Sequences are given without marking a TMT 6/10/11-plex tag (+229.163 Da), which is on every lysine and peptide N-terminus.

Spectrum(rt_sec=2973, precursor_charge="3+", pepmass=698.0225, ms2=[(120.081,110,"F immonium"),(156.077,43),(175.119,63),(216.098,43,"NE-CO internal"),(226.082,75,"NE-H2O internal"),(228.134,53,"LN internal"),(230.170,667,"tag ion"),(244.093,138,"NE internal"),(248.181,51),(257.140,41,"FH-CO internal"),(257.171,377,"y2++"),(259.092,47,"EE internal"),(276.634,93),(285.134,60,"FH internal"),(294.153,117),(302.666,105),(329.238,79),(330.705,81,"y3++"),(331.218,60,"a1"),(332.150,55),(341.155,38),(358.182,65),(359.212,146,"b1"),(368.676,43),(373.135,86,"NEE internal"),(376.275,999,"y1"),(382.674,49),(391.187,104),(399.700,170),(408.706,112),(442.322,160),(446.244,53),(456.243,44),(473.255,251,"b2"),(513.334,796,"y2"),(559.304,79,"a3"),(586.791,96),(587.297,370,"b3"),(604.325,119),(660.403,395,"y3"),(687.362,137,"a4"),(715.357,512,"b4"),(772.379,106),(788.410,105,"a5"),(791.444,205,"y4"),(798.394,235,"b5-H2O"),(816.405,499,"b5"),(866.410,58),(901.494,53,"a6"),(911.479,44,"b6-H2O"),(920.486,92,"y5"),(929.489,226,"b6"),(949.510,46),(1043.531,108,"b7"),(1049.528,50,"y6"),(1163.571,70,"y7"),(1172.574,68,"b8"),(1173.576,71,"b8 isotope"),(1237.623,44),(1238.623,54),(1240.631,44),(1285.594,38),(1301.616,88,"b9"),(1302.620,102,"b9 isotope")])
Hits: {"ENNQTLNEEMFHK": "very high, 99%"}
PTMs: only the fixed ones
Molecular formula: C84[13C]8H144N22[15N]2O29S
Calculated mass: 2091.0461 Da
From protein: Unc-112-related protein (Fit1, Q9VZI3)
Location: 690-702
Protein's organism: Drosophila melanogaster
Precursor neutral mass: 2091.046 Da

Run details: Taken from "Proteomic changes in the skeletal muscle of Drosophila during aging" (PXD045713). Species: Drosophila melanogaster. Sample details: run type: fraction series; strain: w1118; material: thorax (skeletal muscle), male; mixed conditions: age 1 week and 8 weeks; fraction: 8. Digestion of the proteins employed trypsin. Note that the data were acquired on Orbitrap Fusion with HCD fragmentation.